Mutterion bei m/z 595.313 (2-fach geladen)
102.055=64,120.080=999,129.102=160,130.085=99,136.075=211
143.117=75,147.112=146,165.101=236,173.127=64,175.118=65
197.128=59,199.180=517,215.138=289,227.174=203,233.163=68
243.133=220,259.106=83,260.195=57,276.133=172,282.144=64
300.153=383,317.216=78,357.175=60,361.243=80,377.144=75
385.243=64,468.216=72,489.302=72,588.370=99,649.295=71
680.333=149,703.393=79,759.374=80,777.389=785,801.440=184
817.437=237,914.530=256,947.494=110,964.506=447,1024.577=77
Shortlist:
1. LEGLPPSWYK [0.90]
Mods: none
Chemical formula: C58H84N12O15
Intensity explained: 38%
Cleavages seen: 5 of 9
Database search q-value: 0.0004
Protein: Polyglutamine-binding protein 1 (PQBP1, O60828)
Residues: 45-54
Species: Homo sapiens
Neutral mass: 1188.611 Da
Residues the ladder does not order: L1-E2, P6-Y9
Marked peaks: imm(E) = 102.055 | y1-H2O = 129.102 | y1-NH3 = 130.085 | imm(Y) = 136.075 | y1 = 147.112 | a2 = 215.138 | b2 = 243.133 | b3-H2O = 282.144 | b3 = 300.153 | y5 = 680.333 | y6-H2O = 759.374 | y6 = 777.389 | y8 = 947.494

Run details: The sample was obtained from Homo sapiens. The sample: strain: peripheral blood mononuclear cells; material: whole cell lysate; extract: affinity pull-down on immobilised UNC0965 (biotinylated UNC0638). The digestion used trypsin. Data acquired on Q Exactive. Multiply charged fragments may be listed at their singly charged m/z, since the data were charge-deconvoluted.